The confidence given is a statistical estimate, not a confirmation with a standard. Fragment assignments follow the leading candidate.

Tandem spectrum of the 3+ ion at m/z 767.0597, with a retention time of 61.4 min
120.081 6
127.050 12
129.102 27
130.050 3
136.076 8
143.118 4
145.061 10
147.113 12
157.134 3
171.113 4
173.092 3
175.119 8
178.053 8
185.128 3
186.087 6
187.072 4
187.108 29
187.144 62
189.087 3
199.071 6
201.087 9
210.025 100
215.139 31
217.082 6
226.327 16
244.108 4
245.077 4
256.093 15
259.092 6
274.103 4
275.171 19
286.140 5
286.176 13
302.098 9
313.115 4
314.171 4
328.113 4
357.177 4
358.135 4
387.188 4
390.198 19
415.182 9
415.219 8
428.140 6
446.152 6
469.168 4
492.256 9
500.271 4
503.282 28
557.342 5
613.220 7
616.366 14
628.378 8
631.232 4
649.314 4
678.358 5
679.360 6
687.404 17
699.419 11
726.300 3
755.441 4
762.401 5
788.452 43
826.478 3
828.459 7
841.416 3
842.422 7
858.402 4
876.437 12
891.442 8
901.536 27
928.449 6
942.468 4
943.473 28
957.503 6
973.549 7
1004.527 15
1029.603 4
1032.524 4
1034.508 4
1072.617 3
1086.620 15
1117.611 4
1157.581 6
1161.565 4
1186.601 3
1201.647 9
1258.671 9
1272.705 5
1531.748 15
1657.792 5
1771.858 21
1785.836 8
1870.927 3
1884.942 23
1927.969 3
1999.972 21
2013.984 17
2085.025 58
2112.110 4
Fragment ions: 187.108 y2 +PA, 557.342 y5 +TRI, 628.378 y6 +A, 699.419 y7 +A, 828.459 y8 +E, 957.503 y9 +E, 1157.581 y11 +AE, 1771.858 y17, 1884.942 y18 +I, 2013.984 y19 +E, 2085.025 y20 +A, 215.139 b2 +TL, 286.176 b3 +A, 415.219 b4 +E, 1999.972 b19, 1034.508 y20-NH3++, 187.144 a2, 314.171 int LAE, 357.177 int EIN
Call: TLAEINASRADAEEEAATRIPA
P(correct): 90%
Calculated mass: 2298.1452 Da | Matched intensity: 30% | Bond coverage: 12 of 21 | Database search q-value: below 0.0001 | From protein: Cytoplasmic dynein 1 intermediate chain 2 (Dync1i2, Q62871) | Location: 617-638 | Protein's organism: Rattus norvegicus | Neutral mass: 2298.157 Da | Residues whose order the peaks leave open: T1-L2, N6-D11, A12-E13, T18-R19, P21-A22
Likely also present: GSEGDGQITAILDQK (2+), giving 145.061 b2, 147.113 y1, 274.103 b3, 275.171 y2, 390.198 y3, 446.152 b5, 503.282 y4, 616.366 y5, 631.232 b7, 687.404 y6, 788.452 y7, 901.536 y8, 1086.620 y10, 1201.647 y11, 1258.671 y12

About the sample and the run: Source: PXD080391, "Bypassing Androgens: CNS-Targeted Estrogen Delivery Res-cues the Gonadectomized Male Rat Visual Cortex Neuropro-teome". Sample species: Rattus norvegicus. Experimental condition: strain: Brown Norway; material: visual cortex; treatment: orchiectomy. Enzymatic digestion was performed using trypsin. The instrument was Orbitrap Exploris 480.